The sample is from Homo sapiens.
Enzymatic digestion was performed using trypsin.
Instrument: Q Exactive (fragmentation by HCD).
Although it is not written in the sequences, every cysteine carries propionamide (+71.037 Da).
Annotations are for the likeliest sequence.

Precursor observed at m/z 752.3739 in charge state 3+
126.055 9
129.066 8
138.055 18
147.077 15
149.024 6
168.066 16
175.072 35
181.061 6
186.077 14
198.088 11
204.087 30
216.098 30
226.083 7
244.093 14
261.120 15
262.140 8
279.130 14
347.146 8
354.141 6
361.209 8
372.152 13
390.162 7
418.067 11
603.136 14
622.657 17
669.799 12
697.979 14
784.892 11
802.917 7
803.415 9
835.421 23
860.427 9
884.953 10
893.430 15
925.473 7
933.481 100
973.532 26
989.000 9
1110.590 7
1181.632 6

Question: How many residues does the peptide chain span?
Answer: It contains 21 residues.

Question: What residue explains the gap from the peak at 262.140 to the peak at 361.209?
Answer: The step is 99.069; valine (V) has residue mass 99.068 and matches it.

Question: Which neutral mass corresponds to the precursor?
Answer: 2254.100 Da, found by subtracting 1.00728 from the m/z and multiplying the difference by 3.

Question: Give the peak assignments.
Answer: 262.140 [y2], 361.209 [y3], 973.532 [y9], 1110.590 [y10], 1181.632 [y11], 784.892 [y14^2], 835.421 [y15^2], 884.953 [y16^2], 933.481 [y17^2], 175.072 [b2], 390.162 [b4], 989.000 [y18-NH3^2], 244.093 [b3-H2O], 372.152 [b4-H2O], 147.077 [a2], 198.088 [internal-SQ-H2O], 216.098 [internal-SQ]

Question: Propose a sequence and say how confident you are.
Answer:
- SSSQPVTCNVAHPATNTKVDK | 99%

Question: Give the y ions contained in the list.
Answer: y2, y3, y9, y10, y11, y14, y15, y16 and y17.

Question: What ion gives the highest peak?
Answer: That's y17^2 at m/z 933.481, in other words the last 17 residues (PVTCNVAHPATNTKVDK), charge 2+.

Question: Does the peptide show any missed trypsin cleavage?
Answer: 1 found, after K18.

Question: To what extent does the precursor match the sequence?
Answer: The expected m/z is 752.3743, making the error -0.6 ppm.